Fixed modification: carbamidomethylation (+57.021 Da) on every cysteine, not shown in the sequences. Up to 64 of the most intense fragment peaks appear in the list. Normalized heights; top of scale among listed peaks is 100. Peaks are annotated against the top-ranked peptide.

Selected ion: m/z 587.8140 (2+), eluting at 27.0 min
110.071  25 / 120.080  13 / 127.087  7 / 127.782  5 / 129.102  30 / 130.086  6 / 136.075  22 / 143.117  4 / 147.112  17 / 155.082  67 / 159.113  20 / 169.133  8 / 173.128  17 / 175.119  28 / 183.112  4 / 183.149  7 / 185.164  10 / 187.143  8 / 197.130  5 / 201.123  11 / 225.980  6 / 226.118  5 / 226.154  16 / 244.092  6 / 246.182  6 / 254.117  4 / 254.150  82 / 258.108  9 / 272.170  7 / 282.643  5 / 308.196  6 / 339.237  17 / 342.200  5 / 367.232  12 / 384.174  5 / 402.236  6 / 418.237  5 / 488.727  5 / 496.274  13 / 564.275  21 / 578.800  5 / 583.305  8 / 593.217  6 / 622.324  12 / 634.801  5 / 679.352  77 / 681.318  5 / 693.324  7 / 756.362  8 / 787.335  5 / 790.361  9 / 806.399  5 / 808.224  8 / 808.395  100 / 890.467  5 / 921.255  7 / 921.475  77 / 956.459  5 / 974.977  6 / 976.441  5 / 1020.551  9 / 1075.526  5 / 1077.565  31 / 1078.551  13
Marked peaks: 175.119 y1 +R, 418.237 y4 +TAA, 622.324 y6 +GF, 679.352 y7 +G, 808.395 y8 +E, 921.475 y9 +I, 1020.551 y10 +V, 1077.565 y11 +G, 155.082 b2 +PG, 254.150 b3 +V, 367.232 b4 +I, 496.274 b5 +E, 127.087 a2, 226.154 a3, 339.237 a4, 578.800 parent-H2O++, 244.092 int(EGG), 342.200 int(VIE), 120.080 Imm-F
Candidates:
- PGVIEGGFTAAR (very strong, 99%)
PTMs: none | Calculated mass: 1173.6142 Da | Error: -0.7 ppm | Intensity explained: 60% | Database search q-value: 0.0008

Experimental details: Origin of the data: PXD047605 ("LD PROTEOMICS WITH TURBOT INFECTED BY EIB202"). Species of origin: Scophthalmus maximus. Experimental condition: material: liver lipid droplets; time: 48 hours post-injection; treatment: PBS injection (control). Enzyme: trypsin. The mass spectrometer used was Q Exactive HF, with HCD as the fragmentation method.